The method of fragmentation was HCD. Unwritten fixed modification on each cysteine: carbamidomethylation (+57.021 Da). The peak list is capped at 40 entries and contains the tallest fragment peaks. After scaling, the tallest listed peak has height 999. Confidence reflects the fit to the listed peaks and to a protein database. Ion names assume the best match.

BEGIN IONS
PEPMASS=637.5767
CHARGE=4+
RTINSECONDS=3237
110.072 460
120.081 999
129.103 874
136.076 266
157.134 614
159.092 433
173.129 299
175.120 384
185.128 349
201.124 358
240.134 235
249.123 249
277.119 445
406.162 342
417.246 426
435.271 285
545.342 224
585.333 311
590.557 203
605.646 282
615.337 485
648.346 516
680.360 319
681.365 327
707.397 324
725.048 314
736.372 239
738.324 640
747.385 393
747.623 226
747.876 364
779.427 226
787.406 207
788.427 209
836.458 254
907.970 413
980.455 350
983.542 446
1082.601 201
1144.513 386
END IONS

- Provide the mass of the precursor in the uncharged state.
  Neutral mass: 2546.278 Da; formula: (m/z − 1.00728) × 4.

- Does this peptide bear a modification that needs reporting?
  None to report.

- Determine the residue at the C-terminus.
  Arginine, written R.

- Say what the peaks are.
  175.12 y1, 417.25 y3, 545.34 y4, 836.46 y7, 983.54 y8, 1082.60 y9, 615.34 y10++, 907.97 y15++, 605.65 y15+++, 648.35 y16+++, 681.37 y17+++, 725.05 y18+++, 590.56 y19++++, 249.12 internal-TF, 110.07 immonium H, 120.08 immonium F, 159.09 immonium W

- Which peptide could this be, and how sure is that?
  - TSWMVKAETFHFVFGSFKLER (99%)